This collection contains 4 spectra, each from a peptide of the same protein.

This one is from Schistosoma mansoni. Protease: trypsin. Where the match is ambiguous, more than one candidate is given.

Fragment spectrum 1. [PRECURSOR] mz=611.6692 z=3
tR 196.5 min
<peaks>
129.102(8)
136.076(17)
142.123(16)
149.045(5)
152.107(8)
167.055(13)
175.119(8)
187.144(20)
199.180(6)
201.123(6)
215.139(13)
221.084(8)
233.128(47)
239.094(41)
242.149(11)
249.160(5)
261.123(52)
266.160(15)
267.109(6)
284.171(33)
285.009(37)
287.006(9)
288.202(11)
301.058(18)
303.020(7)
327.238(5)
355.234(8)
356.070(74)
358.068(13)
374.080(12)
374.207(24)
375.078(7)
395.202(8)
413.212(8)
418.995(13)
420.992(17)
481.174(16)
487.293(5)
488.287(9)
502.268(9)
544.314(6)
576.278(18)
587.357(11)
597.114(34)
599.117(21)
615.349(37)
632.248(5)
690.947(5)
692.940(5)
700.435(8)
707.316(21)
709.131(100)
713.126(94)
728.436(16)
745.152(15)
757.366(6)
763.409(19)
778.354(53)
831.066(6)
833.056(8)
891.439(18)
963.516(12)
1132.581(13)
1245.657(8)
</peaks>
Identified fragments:
129.102 → y1-H2O
136.076 → imm(Y)
187.144 → a2
215.139 → b2
266.160 → y2-H2O
284.171 → y2
395.202 → y3-H2O
413.212 → y3
576.278 → y4
707.316 → y5
778.354 → y6
891.439 → y7
1132.581 → y10
1245.657 → y11
Proposed peptide: LTPYILGALIAMYEHK (prob. 99%)

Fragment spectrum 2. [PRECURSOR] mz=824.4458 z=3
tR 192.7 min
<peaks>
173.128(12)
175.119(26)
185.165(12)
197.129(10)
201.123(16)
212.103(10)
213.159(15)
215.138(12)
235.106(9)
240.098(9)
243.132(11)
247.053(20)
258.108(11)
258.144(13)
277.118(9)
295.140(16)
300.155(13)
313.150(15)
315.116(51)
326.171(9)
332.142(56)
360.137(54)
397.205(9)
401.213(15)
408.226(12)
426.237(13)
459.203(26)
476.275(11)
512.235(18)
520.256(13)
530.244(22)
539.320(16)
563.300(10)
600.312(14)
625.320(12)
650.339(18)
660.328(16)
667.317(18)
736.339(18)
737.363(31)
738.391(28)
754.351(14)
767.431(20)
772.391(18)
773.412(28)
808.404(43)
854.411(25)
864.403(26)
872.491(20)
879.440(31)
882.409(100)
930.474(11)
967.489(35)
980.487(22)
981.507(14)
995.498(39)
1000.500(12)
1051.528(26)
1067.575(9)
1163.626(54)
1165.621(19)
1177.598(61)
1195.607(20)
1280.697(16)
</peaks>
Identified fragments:
212.103 → internal-PGG
313.150 → internal-PGGT
397.205 → y3
426.237 → internal-PGGTI
512.235 → y4
520.256 → b4
539.320 → internal-PGGTIL
625.320 → y5
667.317 → b5
736.339 → b6-H2O
738.391 → y6
754.351 → b6
854.411 → a7
864.403 → b7-H2O
882.409 → b7
995.498 → b8
1163.626 → y11
1177.598 → b10-H2O
1195.607 → b10
Proposed peptide: RFSEFSQILSLPGGTILLDYSK (prob. 99%)

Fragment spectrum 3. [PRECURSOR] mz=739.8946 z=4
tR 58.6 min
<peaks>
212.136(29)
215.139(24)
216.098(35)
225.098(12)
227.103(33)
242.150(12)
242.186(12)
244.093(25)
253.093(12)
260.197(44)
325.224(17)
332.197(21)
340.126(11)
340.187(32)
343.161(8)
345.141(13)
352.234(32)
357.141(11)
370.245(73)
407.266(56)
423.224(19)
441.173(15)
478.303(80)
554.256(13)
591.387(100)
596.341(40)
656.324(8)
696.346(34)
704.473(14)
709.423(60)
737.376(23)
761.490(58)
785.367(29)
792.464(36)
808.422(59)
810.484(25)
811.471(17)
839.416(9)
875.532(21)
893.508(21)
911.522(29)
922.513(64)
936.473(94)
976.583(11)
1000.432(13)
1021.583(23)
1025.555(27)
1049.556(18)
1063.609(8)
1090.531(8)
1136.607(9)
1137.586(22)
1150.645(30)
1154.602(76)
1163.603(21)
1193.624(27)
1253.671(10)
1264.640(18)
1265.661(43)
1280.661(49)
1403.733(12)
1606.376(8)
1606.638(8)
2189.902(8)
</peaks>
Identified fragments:
215.139 → internal-LT
216.098 → internal-TN
225.098 → internal-SH
227.103 → internal-PE
242.150 → internal-IQ
242.186 → b2
244.093 → internal-NE
253.093 → internal-HD
260.197 → y2
332.197 → internal-IAF
340.126 → internal-SHD
340.187 → internal-PEL
343.161 → internal-NEV
345.141 → internal-TNE
352.234 → b3-H2O
370.245 → b3
407.266 → y3
441.173 → internal-TSHD
478.303 → y4
591.387 → y5
596.341 → b5
656.324 → internal-PELTTN
704.473 → y6
709.423 → b6
761.490 → y7
792.464 → b7-H2O
875.532 → y8
893.508 → b8-H2O
911.522 → b8
976.583 → y9
1025.555 → b9
1063.609 → y10
1136.607 → b10-H2O
1137.586 → b10-NH3
1150.645 → y11
1154.602 → b10
1253.671 → b11
1265.661 → y12
Proposed peptide: KIQPELTTNEVITSHDSSTNGLIAFIK (prob. 99%)

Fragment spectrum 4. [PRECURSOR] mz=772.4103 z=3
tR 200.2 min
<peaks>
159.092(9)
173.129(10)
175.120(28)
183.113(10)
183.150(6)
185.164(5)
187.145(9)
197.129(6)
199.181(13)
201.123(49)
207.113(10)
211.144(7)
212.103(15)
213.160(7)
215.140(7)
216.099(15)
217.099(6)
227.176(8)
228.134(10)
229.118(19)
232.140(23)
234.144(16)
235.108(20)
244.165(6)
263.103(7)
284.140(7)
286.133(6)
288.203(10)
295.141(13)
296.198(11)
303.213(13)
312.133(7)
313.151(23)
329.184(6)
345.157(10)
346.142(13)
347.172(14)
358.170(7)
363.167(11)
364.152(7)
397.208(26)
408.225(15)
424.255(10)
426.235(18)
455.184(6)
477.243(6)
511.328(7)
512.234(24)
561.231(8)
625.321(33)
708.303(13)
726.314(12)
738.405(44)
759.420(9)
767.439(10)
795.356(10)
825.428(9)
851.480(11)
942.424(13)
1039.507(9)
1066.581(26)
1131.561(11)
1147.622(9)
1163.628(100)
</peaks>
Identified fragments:
173.129 → internal-LS-CO
183.113 → internal-LS-H2O
183.150 → internal-LP-CO
187.145 → internal-TI-CO
197.129 → internal-TI-H2O
199.181 → internal-IL-CO
201.123 → internal-LS
207.113 → a2
211.144 → internal-LP
212.103 → internal-PGG
215.140 → internal-TI
216.099 → internal-SQ
217.099 → b2-H2O
227.176 → internal-IL
229.118 → internal-LD
234.144 → y2
235.108 → b2
313.151 → internal-PGGT
329.184 → internal-SQI
345.157 → internal-FSQ-H2O
346.142 → b3-H2O
363.167 → internal-FSQ
364.152 → b3
397.208 → y3
426.235 → internal-PGGTI
512.234 → y4
625.321 → y5
708.303 → b6-H2O
726.314 → b6
738.405 → y6
851.480 → y7
1039.507 → b9
1066.581 → y10
1163.628 → y11
Proposed peptide: FSEFSQILSLPGGTILLDYSK (prob. 99%)

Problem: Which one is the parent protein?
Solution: Glucose-6-phosphate isomerase (G4VPH5).

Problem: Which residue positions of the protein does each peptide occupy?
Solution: RFSEFSQILSLPGGTILLDYSK (28-49), FSEFSQILSLPGGTILLDYSK (29-49), LTPYILGALIAMYEHK (473-488), KIQPELTTNEVITSHDSSTNGLIAFIK (515-541).

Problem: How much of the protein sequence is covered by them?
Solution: 65 of 545 residues, which is 12%.